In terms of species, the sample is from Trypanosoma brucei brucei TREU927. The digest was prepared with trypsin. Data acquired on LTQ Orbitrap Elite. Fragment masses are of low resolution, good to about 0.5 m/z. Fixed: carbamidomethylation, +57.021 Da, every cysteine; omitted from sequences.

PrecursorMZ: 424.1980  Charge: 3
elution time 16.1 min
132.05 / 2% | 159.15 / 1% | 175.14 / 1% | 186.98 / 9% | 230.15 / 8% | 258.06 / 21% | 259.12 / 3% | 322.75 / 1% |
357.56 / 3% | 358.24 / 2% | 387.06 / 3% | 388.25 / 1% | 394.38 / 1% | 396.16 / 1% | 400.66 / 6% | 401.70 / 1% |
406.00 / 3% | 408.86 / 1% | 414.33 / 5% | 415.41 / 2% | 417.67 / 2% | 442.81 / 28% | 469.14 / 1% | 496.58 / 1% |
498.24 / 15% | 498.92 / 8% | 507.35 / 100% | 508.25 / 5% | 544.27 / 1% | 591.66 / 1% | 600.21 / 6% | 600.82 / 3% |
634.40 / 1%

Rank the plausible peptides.
AWEGLADESHR, 0.99

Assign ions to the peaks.
357.56 y6^2
414.33 y7^2 +L
442.81 y8^2 +G
507.35 y9^2 +E
600.21 y10^2 +W
400.66 y10^3
258.06 b2 +AW
387.06 b3 +E
498.24 y9-H2O^2
230.15 a2
388.25 b3 iso1

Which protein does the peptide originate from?
Uncharacterized protein (Tb09.211.0950, Q38E61), residues 751 to 761.

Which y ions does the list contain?
y6, y7, y8, y9 and y10.